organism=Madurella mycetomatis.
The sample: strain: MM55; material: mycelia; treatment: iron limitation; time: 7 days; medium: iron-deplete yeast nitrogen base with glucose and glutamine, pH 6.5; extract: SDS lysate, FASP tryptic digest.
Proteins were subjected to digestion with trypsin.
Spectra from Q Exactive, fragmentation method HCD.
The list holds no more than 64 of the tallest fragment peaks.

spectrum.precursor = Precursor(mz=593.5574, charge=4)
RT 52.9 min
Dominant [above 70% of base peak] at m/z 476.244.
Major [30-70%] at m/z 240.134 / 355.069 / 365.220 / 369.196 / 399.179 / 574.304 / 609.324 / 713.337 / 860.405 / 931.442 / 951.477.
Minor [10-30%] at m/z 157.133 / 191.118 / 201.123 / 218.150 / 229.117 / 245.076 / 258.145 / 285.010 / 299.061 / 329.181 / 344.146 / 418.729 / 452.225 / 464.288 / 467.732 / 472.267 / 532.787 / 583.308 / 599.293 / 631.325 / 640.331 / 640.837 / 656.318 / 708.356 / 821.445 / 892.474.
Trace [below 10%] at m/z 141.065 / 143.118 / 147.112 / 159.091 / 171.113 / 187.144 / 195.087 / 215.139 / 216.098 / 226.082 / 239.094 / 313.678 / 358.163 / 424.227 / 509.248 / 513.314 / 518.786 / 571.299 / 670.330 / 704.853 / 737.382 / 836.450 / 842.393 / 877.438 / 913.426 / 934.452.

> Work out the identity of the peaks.
147.11 -> y1 +K; 218.15 -> y2 +A; 365.22 -> y3 +F; 464.29 -> y4 +V; 708.36 -> y6 +DE; 821.45 -> y7 +L; 892.47 -> y8 +A; 472.27 -> b4; 609.32 -> b5 +H; 737.38 -> b6 +Q; 369.20 -> b6++; 836.45 -> b7 +V; 418.73 -> b7++; 951.48 -> b8 +D; 476.24 -> b8++; 532.79 -> b9++ +I; 583.31 -> b10++ +T; 640.33 -> b11++ +N; 704.85 -> b12++ +E; 201.12 -> y2-NH3; 934.45 -> b8-NH3; 467.73 -> b8-NH3++; 574.30 -> b10-H2O++; 631.33 -> b11-H2O++; 187.14 -> int(IT-CO); 215.14 -> int(IT); 216.10 -> int(TN); 229.12 -> int(DI); 245.08 -> int(DE); 329.18 -> int(ITN); 344.15 -> int(DEV); 358.16 -> int(LDE); 640.84 -> b11++ M+1

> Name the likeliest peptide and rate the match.
RPAFHQVDITNEAALDEVFAK (0.99)